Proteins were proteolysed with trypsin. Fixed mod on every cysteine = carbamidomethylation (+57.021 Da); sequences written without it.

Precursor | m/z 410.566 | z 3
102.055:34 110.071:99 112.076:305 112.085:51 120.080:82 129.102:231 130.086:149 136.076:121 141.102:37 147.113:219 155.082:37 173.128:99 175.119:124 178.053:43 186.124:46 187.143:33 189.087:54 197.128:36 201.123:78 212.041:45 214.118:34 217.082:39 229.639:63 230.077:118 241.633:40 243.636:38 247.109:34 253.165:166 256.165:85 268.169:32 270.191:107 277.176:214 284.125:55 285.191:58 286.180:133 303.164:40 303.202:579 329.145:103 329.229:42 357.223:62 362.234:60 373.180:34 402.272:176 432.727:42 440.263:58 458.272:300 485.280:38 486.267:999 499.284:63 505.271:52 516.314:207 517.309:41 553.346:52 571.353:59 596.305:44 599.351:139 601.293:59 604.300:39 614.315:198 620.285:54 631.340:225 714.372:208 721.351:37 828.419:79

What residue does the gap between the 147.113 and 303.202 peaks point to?
The interval measures 156.089 and matches lysine (K) with formylation, residue mass 156.090.

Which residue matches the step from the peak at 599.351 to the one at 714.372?
Here the gap is 115.021, a match for aspartate (D) with its residue mass of 115.027.

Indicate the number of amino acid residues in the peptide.
Residues: 10.

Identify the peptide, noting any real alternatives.
LRSEIDNVK(fo)K - 0.90

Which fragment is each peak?
102.055 is imm(E) | 129.102 is y1-H2O | 130.086 is y1-NH3 | 147.113 is y1 | 186.124 is int(NV-CO) | 189.087 is int(SE-CO) | 214.118 is int(NV) | 217.082 is int(SE) | 230.077 is int(DN) | 243.636 is b4 2+ | 253.165 is b2-NH3 | 256.165 is int(VK(fo)) | 270.191 is b2 | 285.191 is y2-H2O | 303.202 is y2 | 329.145 is int(DNV) | 329.229 is a3 | 357.223 is b3 | 373.180 is int(RSE) | 402.272 is y3 | 458.272 is a4 | 486.267 is b4 | 499.284 is y4-NH3 | 516.314 is y4 | 571.353 is a5 | 599.351 is b5 | 614.315 is y5-NH3 | 631.340 is y5 | 714.372 is b6 | 828.419 is b7

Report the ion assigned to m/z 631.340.
At m/z 631.340 the ion is y5, which denotes the last 5 residues (DNVKK), charge 1+.

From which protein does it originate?
Keratin, type II cytoskeletal 5 (Krt5, Q922U2, Mus musculus), residues 390 to 399; the same sequence is also encoded elsewhere (other genes: 3).

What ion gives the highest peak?
m/z: 486.267 | Ion: b4 | Description: the first 4 residues (LRSE), charge 1+